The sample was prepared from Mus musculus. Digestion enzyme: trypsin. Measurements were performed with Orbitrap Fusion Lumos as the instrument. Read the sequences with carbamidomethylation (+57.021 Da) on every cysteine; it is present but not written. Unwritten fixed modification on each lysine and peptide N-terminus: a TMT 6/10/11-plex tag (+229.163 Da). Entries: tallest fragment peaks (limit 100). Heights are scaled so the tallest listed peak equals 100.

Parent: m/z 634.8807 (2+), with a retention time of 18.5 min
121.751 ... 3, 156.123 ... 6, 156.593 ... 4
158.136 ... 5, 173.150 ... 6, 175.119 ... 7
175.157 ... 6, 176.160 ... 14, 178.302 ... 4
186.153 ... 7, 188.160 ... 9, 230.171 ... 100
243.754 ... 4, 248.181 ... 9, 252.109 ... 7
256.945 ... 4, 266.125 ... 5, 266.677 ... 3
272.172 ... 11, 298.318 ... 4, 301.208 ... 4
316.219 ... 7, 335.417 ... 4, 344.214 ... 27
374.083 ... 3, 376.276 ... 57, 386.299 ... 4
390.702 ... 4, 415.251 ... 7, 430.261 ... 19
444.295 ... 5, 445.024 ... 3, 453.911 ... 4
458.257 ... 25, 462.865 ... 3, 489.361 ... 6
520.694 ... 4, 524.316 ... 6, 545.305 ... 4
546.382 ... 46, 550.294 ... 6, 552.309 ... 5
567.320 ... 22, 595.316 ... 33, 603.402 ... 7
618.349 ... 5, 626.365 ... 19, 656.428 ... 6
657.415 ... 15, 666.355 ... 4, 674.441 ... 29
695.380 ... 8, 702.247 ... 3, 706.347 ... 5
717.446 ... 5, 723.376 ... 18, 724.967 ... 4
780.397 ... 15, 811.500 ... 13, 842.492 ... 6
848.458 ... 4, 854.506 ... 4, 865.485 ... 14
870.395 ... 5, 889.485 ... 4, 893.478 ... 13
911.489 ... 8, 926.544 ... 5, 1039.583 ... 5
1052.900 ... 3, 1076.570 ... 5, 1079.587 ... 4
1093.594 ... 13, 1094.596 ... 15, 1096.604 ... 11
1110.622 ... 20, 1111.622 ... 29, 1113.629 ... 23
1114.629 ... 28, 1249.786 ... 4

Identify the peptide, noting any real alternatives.
* ANHNNIK: 99%

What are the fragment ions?
230.171: whole tag
376.276: y1
626.365: prec-NH3^2
780.397: b5
865.485: a6
893.478: b6
603.402: y3
415.251: b2
489.361: y2
524.316: a3
552.309: b3
717.446: y4
666.355: b4
390.702: b5^2
301.208: b1
854.506: y5

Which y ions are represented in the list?
y1, y2, y3, y4 and y5.

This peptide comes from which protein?
Rho GTPase-activating protein 44 (Arhgap44, Q5SSM3), residues 373 to 379.